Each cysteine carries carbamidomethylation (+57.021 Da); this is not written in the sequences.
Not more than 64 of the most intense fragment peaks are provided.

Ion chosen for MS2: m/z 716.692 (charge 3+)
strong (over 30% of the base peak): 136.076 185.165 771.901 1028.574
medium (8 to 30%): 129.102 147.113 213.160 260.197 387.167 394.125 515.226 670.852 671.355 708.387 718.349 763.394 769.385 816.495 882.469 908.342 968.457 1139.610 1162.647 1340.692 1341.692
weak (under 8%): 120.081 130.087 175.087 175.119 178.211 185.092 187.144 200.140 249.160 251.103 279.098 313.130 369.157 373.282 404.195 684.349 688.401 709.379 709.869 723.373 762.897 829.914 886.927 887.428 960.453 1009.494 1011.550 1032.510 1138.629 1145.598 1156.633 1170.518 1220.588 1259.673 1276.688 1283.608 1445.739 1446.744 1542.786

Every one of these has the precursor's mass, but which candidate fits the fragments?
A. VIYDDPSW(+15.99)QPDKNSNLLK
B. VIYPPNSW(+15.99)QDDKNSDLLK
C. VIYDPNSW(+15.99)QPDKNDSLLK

Candidate A. Looking at matched b and y ions, we get 15 for A, 8 for B and 8 for C.

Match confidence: confident, 99%
Peak annotations: 185.165 (a2), 1028.574 (y9), 771.901 (y13^2), 136.076 (immonium Y), 213.160 (b2), 129.102 (y1-H2O), 147.113 (y1), 1139.610 (y10-NH3), 671.355 (y11-H2O^2 iso1), 260.197 (y2), 968.457 (y16^2), 394.125 (internal-YDD), 670.852 (y11-H2O^2), 515.226 (internal-PSW(+15.99)Q), 763.394 (y13-NH3^2), 816.495 (y7), 387.167 (internal-PSW(+15.99)), 1341.692 (y11-NH3), 1340.692 (y11-H2O), 279.098 (internal-YD), 1011.550 (y9-NH3), 688.401 (y6), 130.087 (y1-NH3), 887.428 (y15^2 iso1), 185.092 (internal-PS), 1156.633 (y10), 723.373 (y12^2), 1446.744 (y12 iso1), 369.157 (internal-PSW(+15.99)-H2O), 886.927 (y15^2), 762.897 (y13-H2O^2), 1542.786 (y13), 1138.629 (y10-H2O), 251.103 (internal-YD-CO), 187.144 (y3^2), 1445.739 (y12), 373.282 (y3)